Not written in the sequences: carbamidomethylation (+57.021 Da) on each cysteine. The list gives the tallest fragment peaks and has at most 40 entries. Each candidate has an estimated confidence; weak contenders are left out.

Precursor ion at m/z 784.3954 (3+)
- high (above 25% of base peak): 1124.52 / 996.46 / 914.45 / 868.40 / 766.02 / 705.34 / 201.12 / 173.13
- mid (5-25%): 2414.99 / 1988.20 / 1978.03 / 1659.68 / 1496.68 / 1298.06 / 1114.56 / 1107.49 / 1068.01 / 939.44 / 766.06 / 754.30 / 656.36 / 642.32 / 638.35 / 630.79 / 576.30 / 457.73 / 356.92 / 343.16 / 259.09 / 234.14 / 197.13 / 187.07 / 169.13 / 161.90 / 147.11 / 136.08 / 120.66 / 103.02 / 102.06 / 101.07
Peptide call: TVPVATTSVEELQGAYENEVSK
Confidence: fairly high
Calculated mass: 2350.1540 Da
Precursor error: +4.4 ppm
Matched intensity: 68%
Bond coverage: 10 of 21
Organism: Homo sapiens
Neutral mass: 2350.164 Da
Residues whose order the peaks leave open: T1-V2, P3-E11, N18-V20
Ions assigned:
  996.46 y9
  173.13 a2
  868.40 y7
  201.12 b2
  1124.52 y10
  705.34 y6
  939.44 y8
  1107.49 y10-NH3
  101.07 imm(Q)
  234.14 y2
  1114.56 b11
  576.30 y5
  147.11 y1
  169.13 int VP-CO
  197.13 int VP
  102.06 imm(E)
  259.09 int EE
  343.16 int NEV
  136.08 imm(Y)

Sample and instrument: Sample: Homo sapiens. The sample: strain: U2OS; material: cells; extract: SUMO-modified peptides enriched; method: Q Exactive HF, fractionated; fraction: fraction 2. The spectra were recorded with HCD fragmentation.